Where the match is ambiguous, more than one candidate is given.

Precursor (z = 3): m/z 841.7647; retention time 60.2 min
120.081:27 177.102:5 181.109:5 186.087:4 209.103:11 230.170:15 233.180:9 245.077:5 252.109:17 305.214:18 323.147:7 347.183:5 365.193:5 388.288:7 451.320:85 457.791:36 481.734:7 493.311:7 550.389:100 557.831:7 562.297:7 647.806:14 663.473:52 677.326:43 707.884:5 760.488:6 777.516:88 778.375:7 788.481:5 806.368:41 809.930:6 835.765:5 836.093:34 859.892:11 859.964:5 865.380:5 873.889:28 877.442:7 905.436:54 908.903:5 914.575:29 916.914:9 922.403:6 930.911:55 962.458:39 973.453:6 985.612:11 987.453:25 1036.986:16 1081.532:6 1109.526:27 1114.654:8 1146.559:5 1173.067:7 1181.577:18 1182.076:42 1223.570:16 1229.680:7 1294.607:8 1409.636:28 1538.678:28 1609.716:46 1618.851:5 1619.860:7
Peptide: (tmtpro)-PC(cam)DEVGFNADEAHNIVK(tmtpro)
Assignment confidence: almost certain, 99%
Modifications: a TMTpro tag on the N-terminus, carbamidomethylation on C2 and a TMTpro tag on K17; Formula: C97[13C]14H173N25[15N]4O35S; Calculated mass: 2522.2721 Da; Share of listed intensity explained: 86%; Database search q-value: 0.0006; Source protein: Dynein light chain Tctex-type 3 (Dynlt3, P56387); Position in protein: 7-23; Taxon: Mus musculus
Annotated peaks: y1 451.32, y2 550.39, y3 663.47, y4 777.52, y5 914.58, y5 2+ 457.79, y6 985.61, y6 2+ 493.31, y7 1114.65, y7 2+ 557.83, y8 1229.68, y10 2+ 707.88, y12 1618.85, y12 2+ 809.93, b2 562.30, b3 677.33, b4 806.37, b5 905.44, b6 962.46, b7 1109.53, b8 1223.57, b9 1294.61, b10 1409.64, b11 1538.68, b12 1609.72, b13 2+ 873.89, b14 2+ 930.91, b15 2+ 987.45, b16 2+ 1036.99, y4-NH3 760.49, b13-NH3 2+ 865.38, b14-NH3 2+ 922.40, a4 778.38, a5 877.44, a7 1081.53, parent-H2O 3+ 835.77, parent-NH3 3+ 836.09, int(AH-CO) 181.11, int(NA) 186.09, int(AH) 209.10, int(DE) 245.08, int(HN) 252.11, int(AHN) 323.15, int(HNI) 365.19, immonium F 120.08, intact tag 305.21, y12 M+1 1619.86

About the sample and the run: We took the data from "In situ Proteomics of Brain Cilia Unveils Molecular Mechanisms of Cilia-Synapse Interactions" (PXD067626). Organism(s): Mus musculus. The sample: extract: streptavidin-enriched biotinylated proteins; fraction: fraction 4. Protease: trypsin. Note that fragmentation was by HCD.